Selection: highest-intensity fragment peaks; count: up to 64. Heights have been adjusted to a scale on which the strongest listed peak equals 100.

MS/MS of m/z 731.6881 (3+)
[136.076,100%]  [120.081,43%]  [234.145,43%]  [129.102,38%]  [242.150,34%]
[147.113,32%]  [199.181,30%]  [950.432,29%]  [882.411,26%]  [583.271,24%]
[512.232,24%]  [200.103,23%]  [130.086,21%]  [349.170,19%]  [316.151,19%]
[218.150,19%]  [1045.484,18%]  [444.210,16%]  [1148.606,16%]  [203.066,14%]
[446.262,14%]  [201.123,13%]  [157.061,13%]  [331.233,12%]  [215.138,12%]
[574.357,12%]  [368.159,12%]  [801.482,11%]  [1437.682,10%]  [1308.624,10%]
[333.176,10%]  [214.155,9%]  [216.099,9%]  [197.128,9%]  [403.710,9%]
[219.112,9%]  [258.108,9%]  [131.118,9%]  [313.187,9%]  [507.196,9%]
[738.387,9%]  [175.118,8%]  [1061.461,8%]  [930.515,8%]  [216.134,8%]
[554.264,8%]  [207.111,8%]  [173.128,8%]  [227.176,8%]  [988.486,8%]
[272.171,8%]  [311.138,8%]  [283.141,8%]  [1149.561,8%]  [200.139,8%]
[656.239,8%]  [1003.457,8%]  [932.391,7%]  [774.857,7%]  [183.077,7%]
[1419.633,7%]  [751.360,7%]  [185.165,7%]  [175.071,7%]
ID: SDIQIAQEC(+57.02)SMENIKDIAK 99%
Molecular formula: C90H153N25O34S2
Calculated mass: 2192.0453 Da
Bonds covered: 13 of 18
Precursor neutral mass: 2192.042 Da
Order not shown by the fragments: S1-D2, I5-Q7, S10-M11, N13-I14
Ion assignments: 129.102: y1-H2O, 130.086: y1-NH3, 147.113: y1, 175.071: a2, 200.139: y2-H2O, 201.123: y2-NH3, 203.066: b2, 218.150: y2, 313.187: int. QIA, 316.151: b3, 331.233: y3, 444.210: b4, 446.262: y4, 574.357: y5, 738.387: b7-H2O, 774.857: y13-NH3++, 801.482: y7, 930.515: y8, 1148.606: y10, 1308.624: y11, 1437.682: y12

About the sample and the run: Conditions of this sample: organism: Clostridium kluyveri-dominated enrichment culture; material: cell pellet; medium: mineral medium. Digestion was done with trypsin. The measurements used Q Exactive as the mass spectrometer and HCD for fragmentation.